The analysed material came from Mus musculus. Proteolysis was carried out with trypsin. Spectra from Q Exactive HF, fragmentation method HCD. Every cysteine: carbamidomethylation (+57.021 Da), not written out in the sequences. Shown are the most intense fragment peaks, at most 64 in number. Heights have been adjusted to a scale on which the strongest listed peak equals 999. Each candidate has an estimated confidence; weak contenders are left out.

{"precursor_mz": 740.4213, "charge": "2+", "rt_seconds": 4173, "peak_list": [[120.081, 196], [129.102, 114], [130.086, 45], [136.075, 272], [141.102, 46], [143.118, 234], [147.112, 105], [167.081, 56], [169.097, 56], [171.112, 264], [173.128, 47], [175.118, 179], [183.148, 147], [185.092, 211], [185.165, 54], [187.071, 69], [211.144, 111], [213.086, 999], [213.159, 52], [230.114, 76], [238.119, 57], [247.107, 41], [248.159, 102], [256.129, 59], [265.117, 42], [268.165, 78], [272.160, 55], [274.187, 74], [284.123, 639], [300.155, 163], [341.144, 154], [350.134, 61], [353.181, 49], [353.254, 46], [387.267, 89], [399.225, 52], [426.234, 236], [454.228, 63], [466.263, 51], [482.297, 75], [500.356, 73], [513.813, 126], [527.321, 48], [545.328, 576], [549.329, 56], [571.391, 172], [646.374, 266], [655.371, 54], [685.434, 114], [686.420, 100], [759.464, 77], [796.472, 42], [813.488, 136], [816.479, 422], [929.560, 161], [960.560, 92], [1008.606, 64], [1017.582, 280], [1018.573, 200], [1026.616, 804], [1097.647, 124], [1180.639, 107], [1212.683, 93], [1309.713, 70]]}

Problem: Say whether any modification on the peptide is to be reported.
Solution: None.

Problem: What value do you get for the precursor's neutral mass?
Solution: Multiplying (m/z − 1.00728) by 2 gives a neutral mass of 1478.828 Da.

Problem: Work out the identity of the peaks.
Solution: y1-18 (129.102), y1-17 (130.086), a2 (143.118), y1 (147.112), b2 (171.112), y2 (248.159), b3 (268.165), internal GLT (272.160), internal PDA (284.123), internal LTPS (399.225), a5 (426.234), b5 (454.228), internal PLGLT (482.297), y10^2 (513.813), y5-18 (527.321), y5 (545.328), y11^2 (549.329), y6 (646.374), y13^2 (655.371), y7 (759.464), y8 (816.479), y9 (929.560), y10-18 (1008.606), y10 (1026.616), y11 (1097.647), y12 (1212.683)

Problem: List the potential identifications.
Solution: GLPDAPLGLTPSLTK
Probability: 0.99
Probably co-isolated: LGEYGFQNAILVR/2 at m/z 740.40, with y1 (175.118), y2 (274.187), b3 (300.155), y3 (387.267), y4 (500.356), y5 (571.391), y6 (685.434), y7 (813.488), y8 (960.560), y9 (1017.582), y10 (1180.639)